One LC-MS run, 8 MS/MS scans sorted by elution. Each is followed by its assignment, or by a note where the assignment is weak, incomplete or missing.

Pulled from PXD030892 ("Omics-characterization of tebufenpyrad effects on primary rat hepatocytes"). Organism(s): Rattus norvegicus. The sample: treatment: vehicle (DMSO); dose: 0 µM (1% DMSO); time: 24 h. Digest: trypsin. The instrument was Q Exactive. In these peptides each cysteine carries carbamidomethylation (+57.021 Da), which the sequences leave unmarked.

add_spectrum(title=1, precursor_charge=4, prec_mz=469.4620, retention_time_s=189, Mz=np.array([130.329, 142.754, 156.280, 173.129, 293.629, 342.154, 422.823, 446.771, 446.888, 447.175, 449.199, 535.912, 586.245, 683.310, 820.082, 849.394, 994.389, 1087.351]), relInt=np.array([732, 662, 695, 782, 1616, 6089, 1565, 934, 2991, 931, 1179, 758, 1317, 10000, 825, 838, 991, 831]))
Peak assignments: y5 = 683.310, y5++ = 342.154, y4++ = 293.629, y4 = 586.245, y3 = 449.199, a2 = 173.129
Top hit: VTDCRETGSSVPHNCR (60%)
Neutral mass: 1873.819 Da

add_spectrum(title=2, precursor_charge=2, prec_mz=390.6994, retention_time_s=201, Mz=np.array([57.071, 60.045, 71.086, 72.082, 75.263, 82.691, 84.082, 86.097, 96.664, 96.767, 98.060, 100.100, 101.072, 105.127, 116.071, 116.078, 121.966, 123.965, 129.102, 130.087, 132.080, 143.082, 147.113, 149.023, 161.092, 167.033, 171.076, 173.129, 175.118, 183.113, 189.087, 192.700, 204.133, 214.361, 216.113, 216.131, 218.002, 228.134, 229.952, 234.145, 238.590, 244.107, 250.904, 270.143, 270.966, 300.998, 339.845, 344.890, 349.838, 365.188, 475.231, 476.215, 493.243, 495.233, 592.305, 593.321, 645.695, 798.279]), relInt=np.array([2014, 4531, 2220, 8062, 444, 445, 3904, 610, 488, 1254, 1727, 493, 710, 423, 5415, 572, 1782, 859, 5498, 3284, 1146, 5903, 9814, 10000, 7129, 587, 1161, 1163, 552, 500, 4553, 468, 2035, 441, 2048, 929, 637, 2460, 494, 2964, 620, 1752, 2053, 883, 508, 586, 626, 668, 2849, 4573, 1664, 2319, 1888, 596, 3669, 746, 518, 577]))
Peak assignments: y1 = 147.113, imm V = 72.082, a2 = 161.092, y1-H2O = 129.102, y3 = 365.188, b2 = 189.087, a1 = 60.045, imm K-NH3 = 84.082, y5 = 592.305, y1-NH3 = 130.087, y2 = 234.145, internal VQ = 228.134, y4-NH3 = 476.215, y4 = 493.243, y4-H2O = 475.231, b2-H2O = 171.076, y2-H2O = 216.131, b3-H2O = 270.143, imm Q = 101.072
Top hit: STVQMSK (98%)
Precursor mass error: -0.6 ppm | Backbone bonds with an ion: 5 of 6 | Neutral mass: 779.384 Da

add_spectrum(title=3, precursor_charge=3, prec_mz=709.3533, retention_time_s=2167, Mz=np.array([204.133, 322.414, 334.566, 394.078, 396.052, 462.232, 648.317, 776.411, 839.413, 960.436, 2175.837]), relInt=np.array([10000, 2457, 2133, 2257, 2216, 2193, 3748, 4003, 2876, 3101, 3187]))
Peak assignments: y2 = 204.133, y7 = 776.411, y6 = 648.317, b9 = 960.436
Top hit: KGVCEEISGVYQKTDIDGK (60%)
Neutral mass: 2125.038 Da

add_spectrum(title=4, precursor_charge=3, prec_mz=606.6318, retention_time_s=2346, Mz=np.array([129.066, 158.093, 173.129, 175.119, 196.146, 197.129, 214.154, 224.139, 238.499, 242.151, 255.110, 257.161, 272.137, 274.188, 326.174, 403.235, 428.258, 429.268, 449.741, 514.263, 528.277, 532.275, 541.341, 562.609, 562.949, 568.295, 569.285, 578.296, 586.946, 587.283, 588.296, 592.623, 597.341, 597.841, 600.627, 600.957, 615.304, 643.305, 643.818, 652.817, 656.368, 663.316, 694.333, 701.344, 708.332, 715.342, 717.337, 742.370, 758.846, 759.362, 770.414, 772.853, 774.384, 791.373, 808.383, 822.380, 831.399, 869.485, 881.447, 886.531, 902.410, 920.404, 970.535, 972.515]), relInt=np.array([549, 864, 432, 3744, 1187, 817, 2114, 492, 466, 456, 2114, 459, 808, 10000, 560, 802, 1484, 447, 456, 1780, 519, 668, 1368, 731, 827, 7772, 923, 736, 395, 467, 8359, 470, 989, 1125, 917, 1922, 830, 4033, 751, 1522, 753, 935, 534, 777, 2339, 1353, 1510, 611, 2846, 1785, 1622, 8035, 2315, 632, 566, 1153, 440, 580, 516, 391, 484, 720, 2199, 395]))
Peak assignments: y2 = 274.188, y9++ = 588.296, b12++ = 772.853, b5 = 643.305, y1 = 175.119, b11++ = 708.332, b2-NH3 = 255.110, parent-NH3+++ = 600.957, b4 = 514.263, y10++ = 652.817, y11++ = 717.337, b13++ = 822.380, y5 = 663.316, b9-H2O++ = 569.285, parent-H2O+++ = 600.627, y1-NH3 = 158.093, b2 = 272.137, y3 = 403.235, b10++ = 643.818, b9++ = 578.296, y7 = 920.404, y4 = 532.275, y6 = 791.373, b6 = 742.370, internal RLEE = 528.277, b7-NH3 = 881.447, y7-H2O = 902.410, y2-NH3 = 257.161, b7++ = 449.741
Top hit: DRLEEVREQMEEVR (99%)
Precursor mass error: -0.1 ppm | Backbone bonds with an ion: 12 of 13 | Neutral mass: 1816.874 Da

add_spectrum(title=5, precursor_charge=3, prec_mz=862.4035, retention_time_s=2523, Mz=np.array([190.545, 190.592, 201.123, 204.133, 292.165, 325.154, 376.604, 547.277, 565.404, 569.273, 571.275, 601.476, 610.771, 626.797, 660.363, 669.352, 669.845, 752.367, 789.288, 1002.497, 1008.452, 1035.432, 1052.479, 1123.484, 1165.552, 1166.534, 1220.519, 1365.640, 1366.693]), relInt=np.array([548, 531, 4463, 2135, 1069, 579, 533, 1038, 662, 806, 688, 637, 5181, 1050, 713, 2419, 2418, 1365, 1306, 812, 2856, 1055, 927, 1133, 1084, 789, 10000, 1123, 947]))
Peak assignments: y11 = 1220.519, y11++ = 610.771, b2 = 201.123, y9 = 1008.452, y2 = 204.133, b6 = 752.367, y10 = 1123.484, internal YK = 292.165, b10++ = 626.797, y5 = 547.277, y6 = 660.363
Top hit: TVYKMEKDEQIPDGMCIDVEGK (90%)
Precursor mass error: +1.1 ppm | Backbone bonds with an ion: 9 of 21 | Neutral mass: 2584.189 Da

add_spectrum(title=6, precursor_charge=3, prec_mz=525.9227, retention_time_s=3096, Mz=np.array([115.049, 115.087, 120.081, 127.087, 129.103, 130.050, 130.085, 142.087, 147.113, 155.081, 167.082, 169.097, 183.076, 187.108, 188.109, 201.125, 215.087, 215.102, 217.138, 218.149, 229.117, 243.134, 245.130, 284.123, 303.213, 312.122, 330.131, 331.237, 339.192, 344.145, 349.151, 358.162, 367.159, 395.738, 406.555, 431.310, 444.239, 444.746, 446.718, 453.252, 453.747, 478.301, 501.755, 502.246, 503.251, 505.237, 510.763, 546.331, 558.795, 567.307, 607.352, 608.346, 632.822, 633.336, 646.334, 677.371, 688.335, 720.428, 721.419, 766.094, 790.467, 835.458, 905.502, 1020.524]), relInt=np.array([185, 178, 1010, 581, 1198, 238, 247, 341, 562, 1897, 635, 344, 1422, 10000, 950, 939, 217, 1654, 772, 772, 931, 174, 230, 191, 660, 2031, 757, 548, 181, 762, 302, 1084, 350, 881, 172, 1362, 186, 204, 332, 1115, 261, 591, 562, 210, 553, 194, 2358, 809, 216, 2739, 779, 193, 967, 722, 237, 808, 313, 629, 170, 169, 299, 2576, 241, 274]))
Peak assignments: y9++ = 567.307, y8++ = 510.763, b3 = 312.122, a2 = 155.081, b2 = 183.076, y3 = 431.310, y1-H2O = 129.103, y7++ = 453.252, y10++ = 632.822, y6++ = 395.738, y4 = 546.331, y5 = 677.371, internal LDD = 344.145, y2 = 303.213, y1 = 147.113, y8-H2O++ = 501.755, y11-H2O++ = 688.335, y6 = 790.467, y8 = 1020.524, y1-NH3 = 130.085, y7 = 905.502, y9-NH3++ = 558.795, y8-NH3++ = 502.246, a3 = 284.123, y7-H2O++ = 444.239, y5++ = 339.192
Top hit: [-17.0265]-QAEMLDDLMDKRK (99%)
Precursor mass error: +1.9 ppm | Backbone bonds with an ion: 11 of 12 | Neutral mass: 1574.746 Da
Probable second peptide in the scan: DVDLEFLAK, charge 2, m/z 525.28; its peaks: b2 = 215.102, y2 = 218.149, b3 = 330.131, y3 = 331.237, y4 = 478.301, y6 = 720.428, y7 = 835.458

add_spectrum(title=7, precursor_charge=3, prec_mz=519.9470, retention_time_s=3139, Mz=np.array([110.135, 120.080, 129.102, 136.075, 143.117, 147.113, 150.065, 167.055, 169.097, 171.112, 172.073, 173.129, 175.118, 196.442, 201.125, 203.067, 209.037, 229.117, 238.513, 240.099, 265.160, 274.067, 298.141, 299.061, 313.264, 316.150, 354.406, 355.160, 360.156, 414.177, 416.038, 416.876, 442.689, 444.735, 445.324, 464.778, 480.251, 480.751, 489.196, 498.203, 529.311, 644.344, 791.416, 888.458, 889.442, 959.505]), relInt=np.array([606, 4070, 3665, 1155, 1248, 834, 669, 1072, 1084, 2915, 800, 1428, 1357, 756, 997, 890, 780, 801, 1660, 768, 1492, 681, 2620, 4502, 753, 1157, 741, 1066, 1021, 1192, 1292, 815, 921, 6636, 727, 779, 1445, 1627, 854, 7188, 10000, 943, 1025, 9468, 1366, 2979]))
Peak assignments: y4 = 529.311, y7 = 888.458, y7++ = 444.735, imm F = 120.080, y8 = 959.505, b2 = 171.112, internal LDS-H2O = 298.141, y8++ iso1 = 480.751, y4++ = 265.160, y8++ = 480.251, internal SL-CO = 173.129, y1 = 175.118, a2 = 143.117, internal LDS = 316.150, internal AP = 169.097, y6 = 791.416, internal PFD = 360.156, internal SL = 201.125, y5 = 644.344, internal DS = 203.067, internal LD = 229.117
Top hit: LGLDSLAPFDPKER (99%)
Precursor mass error: -0.4 ppm | Backbone bonds with an ion: 7 of 13 | Neutral mass: 1556.819 Da

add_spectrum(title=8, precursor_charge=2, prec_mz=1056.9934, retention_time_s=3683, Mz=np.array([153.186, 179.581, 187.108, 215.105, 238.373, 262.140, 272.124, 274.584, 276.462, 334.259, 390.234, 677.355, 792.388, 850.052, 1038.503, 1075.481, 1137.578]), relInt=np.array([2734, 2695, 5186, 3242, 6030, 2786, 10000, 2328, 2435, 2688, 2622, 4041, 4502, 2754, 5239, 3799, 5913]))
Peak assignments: b3 = 272.124, y9 = 1137.578, a2 = 187.108, y6 = 792.388, y5 = 677.355, b10 = 1075.481, b2 = 215.105, y2 = 262.140, y3 = 390.234
Top hit: DVGMDESEIVFVDWTKDK (90%)
Precursor mass error: +0.1 ppm | Backbone bonds with an ion: 8 of 17 | Neutral mass: 2111.972 Da